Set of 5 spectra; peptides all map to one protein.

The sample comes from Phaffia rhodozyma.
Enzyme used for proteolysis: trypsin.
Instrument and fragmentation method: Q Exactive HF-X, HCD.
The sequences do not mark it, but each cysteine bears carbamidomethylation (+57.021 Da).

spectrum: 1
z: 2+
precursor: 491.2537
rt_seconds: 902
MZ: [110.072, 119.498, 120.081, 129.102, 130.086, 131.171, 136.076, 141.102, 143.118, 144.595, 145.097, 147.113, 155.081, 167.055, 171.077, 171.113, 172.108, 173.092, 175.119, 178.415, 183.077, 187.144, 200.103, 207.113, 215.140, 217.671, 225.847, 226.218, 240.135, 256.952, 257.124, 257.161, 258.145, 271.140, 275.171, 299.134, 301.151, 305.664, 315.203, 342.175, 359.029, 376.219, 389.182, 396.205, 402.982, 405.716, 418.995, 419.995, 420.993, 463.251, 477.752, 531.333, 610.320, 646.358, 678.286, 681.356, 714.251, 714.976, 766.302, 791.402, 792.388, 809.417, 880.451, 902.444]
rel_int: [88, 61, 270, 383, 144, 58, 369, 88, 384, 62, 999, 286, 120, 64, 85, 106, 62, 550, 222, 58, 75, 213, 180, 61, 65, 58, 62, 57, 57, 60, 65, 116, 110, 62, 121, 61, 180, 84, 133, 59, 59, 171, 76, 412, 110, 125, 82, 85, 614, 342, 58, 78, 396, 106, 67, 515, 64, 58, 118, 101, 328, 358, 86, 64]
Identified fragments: y1 +K = 147.11 | y2 +Q = 275.17 | y3 +T = 376.22 | y4 +S = 463.25 | y5 +F = 610.32 | y5++ = 305.66 | y6 +A = 681.36 | y7 +Q = 809.42 | y8 +A = 880.45 | b2 +TA = 173.09 | b3 +Q = 301.15 | y1-H2O = 129.10 | y1-NH3 = 130.09 | y2-H2O = 257.16 | y2-NH3 = 258.15 | y7-H2O = 791.40 | y7-NH3 = 792.39 | y7-H2O++ = 396.21 | b2-H2O = 155.08 | a2 = 145.10 | int(AQ-CO) = 172.11 | int(AQ) = 200.10 | int(AQA) = 271.14 | immonium F = 120.08
Ranking:
  TAQAFSTQK, probability 0.99

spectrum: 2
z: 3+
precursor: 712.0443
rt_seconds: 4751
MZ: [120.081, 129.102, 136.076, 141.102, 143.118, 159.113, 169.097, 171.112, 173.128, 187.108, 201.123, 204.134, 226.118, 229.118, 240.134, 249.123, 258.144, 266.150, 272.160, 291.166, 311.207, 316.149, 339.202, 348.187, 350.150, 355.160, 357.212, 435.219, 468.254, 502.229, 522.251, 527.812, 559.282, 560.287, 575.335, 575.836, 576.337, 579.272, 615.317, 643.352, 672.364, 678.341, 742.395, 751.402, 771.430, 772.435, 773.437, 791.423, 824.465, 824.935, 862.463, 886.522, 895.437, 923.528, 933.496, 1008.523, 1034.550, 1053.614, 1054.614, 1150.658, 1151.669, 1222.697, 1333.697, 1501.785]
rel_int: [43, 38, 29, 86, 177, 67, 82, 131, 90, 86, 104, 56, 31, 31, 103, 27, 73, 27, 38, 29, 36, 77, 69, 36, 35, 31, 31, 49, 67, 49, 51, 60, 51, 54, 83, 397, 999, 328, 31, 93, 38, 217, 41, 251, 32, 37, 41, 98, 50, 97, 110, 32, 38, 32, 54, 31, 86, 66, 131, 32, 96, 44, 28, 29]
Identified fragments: y2 +GK = 204.13 | y3 +S = 291.17 | y4 +G = 348.19 | y5 +S = 435.22 | y6 +S = 522.25 | y7 +G = 579.27 | y8 +V = 678.34 | y9 +L = 791.42 | y10 +A = 862.46 | y11 +A = 933.50 | y12 +T = 1034.55 | y14 +GK(gg) = 1333.70 | y16 +PA = 1501.79 | y16++ = 751.40 | y17++ +F = 824.94 | b2 +GL = 171.11 | b3 +S = 258.14 | b4 +V = 357.21 | y1-H2O = 129.10 | y2-NH3 = 187.11 | y16-H2O++ = 742.40 | b3-H2O = 240.13 | b4-H2O = 339.20 | b6-H2O = 615.32 | a2 = 143.12 | int(PA-CO) = 141.10 | int(PA) = 169.10 | int(LS-CO) = 173.13 | int(LS) = 201.12 | int(PAG) = 226.12 | int(VE) = 229.12 | int(SVE) = 316.15 | int(PAGK(gg)) = 468.25 | immonium F = 120.08
Ranking:
  GLSVEFPAGK(gg)TAALVGSSGSGK, probability 0.99

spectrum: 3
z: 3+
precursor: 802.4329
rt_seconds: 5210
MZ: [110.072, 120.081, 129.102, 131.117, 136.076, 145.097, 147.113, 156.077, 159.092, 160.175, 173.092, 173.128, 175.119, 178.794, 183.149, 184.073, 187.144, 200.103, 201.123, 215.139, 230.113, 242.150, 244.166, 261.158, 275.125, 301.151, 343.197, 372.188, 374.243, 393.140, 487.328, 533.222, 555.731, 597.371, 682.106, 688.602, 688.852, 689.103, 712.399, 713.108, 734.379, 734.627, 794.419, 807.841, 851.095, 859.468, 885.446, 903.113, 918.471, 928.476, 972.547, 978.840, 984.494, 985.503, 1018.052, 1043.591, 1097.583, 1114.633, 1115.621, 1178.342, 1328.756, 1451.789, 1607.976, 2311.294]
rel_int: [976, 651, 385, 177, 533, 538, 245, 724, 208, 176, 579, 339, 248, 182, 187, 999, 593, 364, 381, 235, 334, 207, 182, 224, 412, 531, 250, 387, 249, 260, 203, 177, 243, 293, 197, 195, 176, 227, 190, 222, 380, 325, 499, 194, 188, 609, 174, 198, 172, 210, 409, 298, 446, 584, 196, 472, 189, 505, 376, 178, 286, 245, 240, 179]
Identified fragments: y1 +K = 147.11 | y3++ +II = 187.14 | y5 +SH = 597.37 | y6 +D = 712.40 | y7 +F = 859.47 | y8 +L = 972.55 | y9 +A = 1043.59 | y10 +A = 1114.63 | y12 +TL = 1328.76 | b2 +TA = 173.09 | b3 +Q = 301.15 | b4 +A = 372.19 | y1-H2O = 129.10 | a2 = 145.10 | immonium H = 110.07 | immonium F = 120.08
Ranking:
  TAQAFSTQK(gg)TLAALFDSHIIK, probability 0.99

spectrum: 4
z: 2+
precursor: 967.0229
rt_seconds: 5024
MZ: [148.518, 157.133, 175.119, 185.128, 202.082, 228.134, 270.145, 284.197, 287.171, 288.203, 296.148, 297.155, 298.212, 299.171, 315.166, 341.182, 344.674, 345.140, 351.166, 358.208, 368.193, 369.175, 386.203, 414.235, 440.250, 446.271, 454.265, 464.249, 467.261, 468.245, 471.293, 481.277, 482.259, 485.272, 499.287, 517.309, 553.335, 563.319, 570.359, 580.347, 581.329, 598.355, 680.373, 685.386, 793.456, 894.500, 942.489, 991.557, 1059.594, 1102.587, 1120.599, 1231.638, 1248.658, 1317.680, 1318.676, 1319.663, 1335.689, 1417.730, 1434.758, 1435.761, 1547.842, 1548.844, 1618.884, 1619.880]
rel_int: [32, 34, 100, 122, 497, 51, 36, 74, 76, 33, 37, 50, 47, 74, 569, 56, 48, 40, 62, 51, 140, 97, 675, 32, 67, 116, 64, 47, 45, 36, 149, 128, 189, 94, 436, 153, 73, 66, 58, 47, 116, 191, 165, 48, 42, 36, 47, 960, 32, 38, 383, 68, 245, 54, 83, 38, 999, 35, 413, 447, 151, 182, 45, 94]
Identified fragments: y1 +R = 175.12 | y2 +I = 288.20 | y4 +GT = 446.27 | y5 +A = 517.31 | y6 +Y = 680.37 | y7 +L = 793.46 | y8 +T = 894.50 | y9 +P = 991.56 | y10 +E = 1120.60 | y11 +Q = 1248.66 | y12 +S = 1335.69 | y13 +V = 1434.76 | y14 +L = 1547.84 | y15 +A = 1618.88 | b2 +SN = 202.08 | b3 +I = 315.17 | b4 +A = 386.20 | b5 +L = 499.29 | b6 +V = 598.36 | b7 +S = 685.39 | b9 +QE = 942.49 | y10-H2O = 1102.59 | y11-NH3 = 1231.64 | y12-H2O = 1317.68 | y13-NH3 = 1417.73 | b3-H2O = 297.16 | b4-H2O = 368.19 | b4-NH3 = 369.18 | b5-H2O = 481.28 | b5-NH3 = 482.26 | b6-H2O = 580.35 | b6-NH3 = 581.33 | a3 = 287.17 | a4 = 358.21 | a5 = 471.29 | a6 = 570.36 | int(IA-CO) = 157.13 | int(IA) = 185.13 | int(NI) = 228.13 | int(ALV) = 284.20 | int(IAL) = 298.21 | int(NIA) = 299.17 | int(SQE) = 345.14 | y12-H2O M+1 = 1318.68 | y13 M+1 = 1435.76 | y14 M+1 = 1548.84
Ranking:
  SNIALVSQEPTLYAGTIR, probability 0.99

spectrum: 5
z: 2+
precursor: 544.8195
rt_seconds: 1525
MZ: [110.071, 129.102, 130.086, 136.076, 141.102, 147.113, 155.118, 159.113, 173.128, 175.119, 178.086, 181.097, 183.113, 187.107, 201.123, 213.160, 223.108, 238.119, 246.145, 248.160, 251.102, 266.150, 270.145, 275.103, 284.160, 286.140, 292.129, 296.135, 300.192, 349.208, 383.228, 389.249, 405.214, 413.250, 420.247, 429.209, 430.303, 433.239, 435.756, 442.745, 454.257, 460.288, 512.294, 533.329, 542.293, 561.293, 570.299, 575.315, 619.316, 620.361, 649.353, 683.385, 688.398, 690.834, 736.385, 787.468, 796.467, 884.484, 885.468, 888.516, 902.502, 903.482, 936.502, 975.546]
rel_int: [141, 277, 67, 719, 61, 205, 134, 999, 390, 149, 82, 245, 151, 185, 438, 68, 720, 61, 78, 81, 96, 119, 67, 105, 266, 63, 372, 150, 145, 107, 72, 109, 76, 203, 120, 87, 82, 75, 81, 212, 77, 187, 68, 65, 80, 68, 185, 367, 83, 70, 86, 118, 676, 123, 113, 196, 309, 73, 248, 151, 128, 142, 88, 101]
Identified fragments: y1 +K = 147.11 | y2 +K(gg) = 389.25 | y3 +A = 460.29 | y4 +D = 575.32 | y5 +I = 688.40 | y6 +V = 787.47 | y7 +T = 888.52 | y8 +S = 975.55 | b2 +LS = 201.12 | y1-H2O = 129.10 | y1-NH3 = 130.09 | y7-H2O++ = 435.76 | b2-H2O = 183.11 | b3-H2O = 284.16 | b4-H2O = 383.23 | a2 = 173.13 | int(DAK(gg)) = 429.21 | int(IDAK(gg)) = 542.29
Ranking:
  LSTVIDAK(gg)K, probability 0.99

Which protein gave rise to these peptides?
p-loop containing nucleoside triphosphate hydrolase protein (A0A0F7SFD7).

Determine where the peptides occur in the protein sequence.
TAQAFSTQK (302-310), TAQAFSTQKTLAALFDSHIIK (302-322), GLSVEFPAGKTAALVGSSGSGK (451-472), LSTVIDAKK (637-645), SNIALVSQEPTLYAGTIR (1167-1184).

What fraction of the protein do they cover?
70 of 1338 residues covered (5%).